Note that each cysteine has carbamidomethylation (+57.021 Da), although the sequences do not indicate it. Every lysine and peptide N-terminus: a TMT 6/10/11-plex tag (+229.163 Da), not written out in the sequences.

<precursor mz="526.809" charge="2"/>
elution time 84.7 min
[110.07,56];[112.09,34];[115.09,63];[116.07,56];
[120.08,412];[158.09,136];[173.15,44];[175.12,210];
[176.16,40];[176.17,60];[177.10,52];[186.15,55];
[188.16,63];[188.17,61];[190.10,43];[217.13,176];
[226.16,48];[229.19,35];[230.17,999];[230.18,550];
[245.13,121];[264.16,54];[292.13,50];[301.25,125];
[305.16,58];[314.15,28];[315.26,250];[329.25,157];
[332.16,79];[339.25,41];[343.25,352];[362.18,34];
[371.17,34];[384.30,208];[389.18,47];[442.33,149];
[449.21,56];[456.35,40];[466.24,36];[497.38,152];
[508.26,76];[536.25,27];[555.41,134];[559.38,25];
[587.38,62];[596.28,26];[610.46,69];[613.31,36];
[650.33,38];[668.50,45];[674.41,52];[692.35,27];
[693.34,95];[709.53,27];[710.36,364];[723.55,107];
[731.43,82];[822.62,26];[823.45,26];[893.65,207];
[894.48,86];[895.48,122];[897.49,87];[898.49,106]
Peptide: LPFSGFR - very strong, 99%
PTMs: only the fixed ones
Theoretical neutral mass: 1051.6018 Da
Matched intensity: 50%
Bond coverage: 6 of 6
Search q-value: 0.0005
Protein: m7GpppX diphosphatase (DCPS, Q96C86)
Location: 42-48
Taxon: Homo sapiens
Observed mass: 1051.603 Da
Peaks accounted for:
[110.07,56] unknown;[112.09,34] imm(R-NH3);[115.09,63] unknown;[116.07,56] unknown;
[120.08,412] imm(F);[158.09,136] y1-NH3;[173.15,44] unknown;[175.12,210] y1;
[176.16,40] unknown;[176.17,60] unknown;[177.10,52] unknown;[186.15,55] unknown;
[188.16,63] unknown;[188.17,61] unknown;[190.10,43] unknown;[217.13,176] unknown;
[226.16,48] unknown;[229.19,35] unknown;[230.17,999] intact tag;[230.18,550] unknown;
[245.13,121] unknown;[264.16,54] unknown;[292.13,50] int(FSG);[301.25,125] unknown;
[305.16,58] y2-NH3;[314.15,28] int(PFS-H2O);[315.26,250] a1;[329.25,157] unknown;
[332.16,79] int(PFS);[339.25,41] unknown;[343.25,352] b1;[362.18,34] y3-NH3;
[371.17,34] unknown;[384.30,208] unknown;[389.18,47] int(PFSG);[442.33,149] unknown;
[449.21,56] y4-NH3;[456.35,40] unknown;[466.24,36] y4;[497.38,152] unknown;
[508.26,76] unknown;[536.25,27] int(PFSGF);[555.41,134] unknown;[559.38,25] a3;
[587.38,62] b3;[596.28,26] y5-NH3;[610.46,69] unknown;[613.31,36] y5;
[650.33,38] unknown;[668.50,45] unknown;[674.41,52] b4;[692.35,27] y6-H2O;
[693.34,95] y6-NH3;[709.53,27] unknown;[710.36,364] y6;[723.55,107] unknown;
[731.43,82] b5;[822.62,26] unknown;[823.45,26] unknown;[893.65,207] unknown;
[894.48,86] unknown;[895.48,122] unknown;[897.49,87] unknown;[898.49,106] unknown

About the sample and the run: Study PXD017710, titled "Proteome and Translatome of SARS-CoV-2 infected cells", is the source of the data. Sample species: Homo sapiens. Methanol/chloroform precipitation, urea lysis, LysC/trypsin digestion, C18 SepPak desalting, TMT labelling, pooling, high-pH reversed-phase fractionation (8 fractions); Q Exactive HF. Sample conditions: run type: fraction series; material: cells; fraction: 8. The digest was prepared with trypsin. For these measurements the instrument was Q Exactive HF and fragmentation was done by HCD.